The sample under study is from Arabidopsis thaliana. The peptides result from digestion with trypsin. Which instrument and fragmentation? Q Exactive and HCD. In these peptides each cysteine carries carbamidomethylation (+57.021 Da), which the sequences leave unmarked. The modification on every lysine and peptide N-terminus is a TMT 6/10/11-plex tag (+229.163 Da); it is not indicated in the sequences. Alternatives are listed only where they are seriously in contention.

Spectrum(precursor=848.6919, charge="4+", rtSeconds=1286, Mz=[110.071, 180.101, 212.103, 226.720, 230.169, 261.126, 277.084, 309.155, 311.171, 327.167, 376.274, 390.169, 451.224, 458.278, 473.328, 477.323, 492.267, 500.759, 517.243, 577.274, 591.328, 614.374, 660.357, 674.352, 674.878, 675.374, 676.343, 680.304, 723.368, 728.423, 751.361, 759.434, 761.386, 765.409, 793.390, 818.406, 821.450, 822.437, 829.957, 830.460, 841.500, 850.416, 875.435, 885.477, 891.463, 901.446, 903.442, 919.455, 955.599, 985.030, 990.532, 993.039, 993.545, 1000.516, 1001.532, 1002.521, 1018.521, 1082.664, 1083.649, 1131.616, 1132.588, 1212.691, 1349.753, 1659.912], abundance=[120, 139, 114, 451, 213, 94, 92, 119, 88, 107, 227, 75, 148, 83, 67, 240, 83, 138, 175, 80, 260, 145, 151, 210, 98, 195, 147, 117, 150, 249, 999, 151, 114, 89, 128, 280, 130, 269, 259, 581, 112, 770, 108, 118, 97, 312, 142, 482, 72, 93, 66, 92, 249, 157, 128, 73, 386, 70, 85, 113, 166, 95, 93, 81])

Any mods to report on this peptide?
Yep: oxidation on M10.

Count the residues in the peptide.
Number of residues: 26.

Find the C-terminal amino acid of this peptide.
Lysine, K.

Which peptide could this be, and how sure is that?
IDSESGTVIM(ox)EPTQPNVHEQLINHTK (99%)

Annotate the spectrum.
m/z 110.07: Imm-H
m/z 230.17: tag ion
m/z 309.16: internal-PTQ-H2O
m/z 311.17: internal-PNV
m/z 327.17: internal-PTQ
m/z 376.27: y1
m/z 390.17: internal-IM(ox)E
m/z 458.28: b2
m/z 477.32: y2
m/z 577.27: internal-PNVHE
m/z 614.37: y3
m/z 674.35: b4
m/z 674.88: y9(2+)
m/z 728.42: y4
m/z 761.39: b5
m/z 818.41: b6
m/z 821.45: y12-NH3(2+)
m/z 829.96: y12(2+)
m/z 841.50: y5
m/z 885.48: y13-NH3(2+)
m/z 891.46: a7
m/z 901.45: b7-H2O
m/z 919.46: b7
m/z 990.53: a8
m/z 993.04: y15(2+)
m/z 1000.52: b8-H2O
m/z 1001.53: b8-H2O 13C
m/z 1002.52: b8-H2O 13C2
m/z 1018.52: b8
m/z 1131.62: b9

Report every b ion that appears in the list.
b2, b4, b5, b6, b7, b8 and b9.

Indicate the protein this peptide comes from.
Eukaryotic translation initiation factor 3 subunit E (TIF3E1, Q9C5Z3), residues 393 to 418.

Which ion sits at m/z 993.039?
The peak at m/z 993.039 comes from y15(2+), that is, the last 15 residues (PTQPNVHEQLINHTK), charge 2+.